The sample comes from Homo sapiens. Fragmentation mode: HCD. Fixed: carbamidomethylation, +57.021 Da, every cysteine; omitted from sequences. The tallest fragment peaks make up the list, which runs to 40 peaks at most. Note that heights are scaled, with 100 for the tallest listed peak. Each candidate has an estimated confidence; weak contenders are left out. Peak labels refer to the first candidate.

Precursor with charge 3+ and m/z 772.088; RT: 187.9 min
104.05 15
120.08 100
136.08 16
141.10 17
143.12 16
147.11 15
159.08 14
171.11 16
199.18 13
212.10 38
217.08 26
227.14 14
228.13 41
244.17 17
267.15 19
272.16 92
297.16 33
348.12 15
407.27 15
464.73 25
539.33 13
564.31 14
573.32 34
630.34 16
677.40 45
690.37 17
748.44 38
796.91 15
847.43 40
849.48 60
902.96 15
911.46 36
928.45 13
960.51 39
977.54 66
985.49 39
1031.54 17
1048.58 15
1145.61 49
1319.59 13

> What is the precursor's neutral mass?
M = (m/z − 1.00728) × 3 = 2313.242 Da.

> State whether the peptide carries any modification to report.
The answer is no.

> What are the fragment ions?
imm(F) 120.08; internal GI-CO 143.12; y1 147.11; b2 159.08; internal GI 171.11; internal NP 212.10; internal IN 228.13; a3 244.17; b3 272.16; internal PAQ 297.16; y3 407.27; y11-H2O 2+ 564.31; y11 2+ 573.32; y12 2+ 630.34; y6 677.40; y7 748.44; y8 849.48; y9-NH3 960.51; y9 977.54; y10-NH3 1031.54; y10 1048.58; y11 1145.61

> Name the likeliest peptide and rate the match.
{"SAIITNDGIGINPAQTAGNVFLK": "99%"}

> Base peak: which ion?
The signal at m/z 120.08 corresponds to imm(F), namely the immonium ion of phenylalanine.

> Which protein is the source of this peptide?
Ubiquitin-fold modifier 1 (UFM1, P61960), residues 47 to 69.